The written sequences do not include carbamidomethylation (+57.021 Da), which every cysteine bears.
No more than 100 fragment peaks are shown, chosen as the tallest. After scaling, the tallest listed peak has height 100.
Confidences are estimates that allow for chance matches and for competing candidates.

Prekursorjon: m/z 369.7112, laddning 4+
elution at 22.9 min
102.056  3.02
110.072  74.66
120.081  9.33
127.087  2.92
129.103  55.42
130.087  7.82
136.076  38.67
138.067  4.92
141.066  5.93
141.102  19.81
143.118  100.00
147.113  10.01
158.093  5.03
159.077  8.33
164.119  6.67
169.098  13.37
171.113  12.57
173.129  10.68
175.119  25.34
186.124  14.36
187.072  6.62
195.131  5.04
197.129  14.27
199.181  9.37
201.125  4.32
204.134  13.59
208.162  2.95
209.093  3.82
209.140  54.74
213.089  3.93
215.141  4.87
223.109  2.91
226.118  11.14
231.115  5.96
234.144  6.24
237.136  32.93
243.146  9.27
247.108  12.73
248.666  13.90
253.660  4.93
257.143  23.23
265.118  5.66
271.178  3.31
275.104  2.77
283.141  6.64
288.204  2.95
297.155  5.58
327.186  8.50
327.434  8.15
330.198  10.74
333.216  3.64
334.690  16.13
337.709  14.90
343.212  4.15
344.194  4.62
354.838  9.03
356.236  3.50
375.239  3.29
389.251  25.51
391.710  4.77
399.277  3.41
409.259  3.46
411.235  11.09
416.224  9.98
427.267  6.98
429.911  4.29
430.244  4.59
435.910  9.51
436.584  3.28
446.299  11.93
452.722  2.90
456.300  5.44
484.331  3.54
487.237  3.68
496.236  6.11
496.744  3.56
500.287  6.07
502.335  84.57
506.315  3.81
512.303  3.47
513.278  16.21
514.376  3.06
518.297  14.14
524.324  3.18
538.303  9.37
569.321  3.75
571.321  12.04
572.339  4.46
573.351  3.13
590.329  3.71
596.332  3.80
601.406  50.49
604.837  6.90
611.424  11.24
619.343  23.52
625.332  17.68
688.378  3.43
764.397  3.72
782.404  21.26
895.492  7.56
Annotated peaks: [(147.11, "y1+"), (204.13, "y2+"), (389.25, "y4+"), (195.13, "y4++"), (518.30, "y5+"), (619.34, "y6+"), (782.40, "y7+"), (391.71, "y7++"), (895.49, "y8+"), (512.30, "y9++"), (569.32, "y10++"), (604.84, "y11++"), (435.91, "y12+++"), (327.19, "y12++++"), (171.11, "b2+"), (129.10, "y1-H2O+"), (130.09, "y1-NH3+"), (186.12, "y2-H2O+"), (500.29, "y5-H2O+"), (764.40, "y7-H2O+"), (596.33, "y11-NH3++"), (143.12, "a2+"), (243.15, "int GKG"), (283.14, "int PAN"), (411.24, "int PANK"), (427.27, "int ANKI"), (524.32, "int PANKI"), (102.06, "immonium E"), (136.08, "immonium Y"), (327.43, "y12++++ 13C")]
Candidates, best first:
#1 GIPANKIYTEGKGK 99%
Mods: none
Chemical formula: C66H110N18O20
Monoisotopic mass: 1474.8144 Da
Precursor mass error: +0.9 ppm
Bonds covered: 11 of 13
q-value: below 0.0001
Observed mass: 1474.816 Da
Order not fixed by the main ion series: G1-I2, G11-K12

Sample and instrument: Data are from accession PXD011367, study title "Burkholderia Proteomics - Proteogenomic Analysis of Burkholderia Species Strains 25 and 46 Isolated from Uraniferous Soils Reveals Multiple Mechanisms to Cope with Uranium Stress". Sample organism: Burkholderia sp. H5.7(2011). Recorded for this sample: strain: SRS-46; genome: SAMN08567954; material: cells; treatment: untreated (no uranium); dose: 0 µM uranium; time: 1 day; medium: 4 M medium with 0.04% yeast extract. The sample was digested using trypsin. Mass spectrometer used: Q Exactive.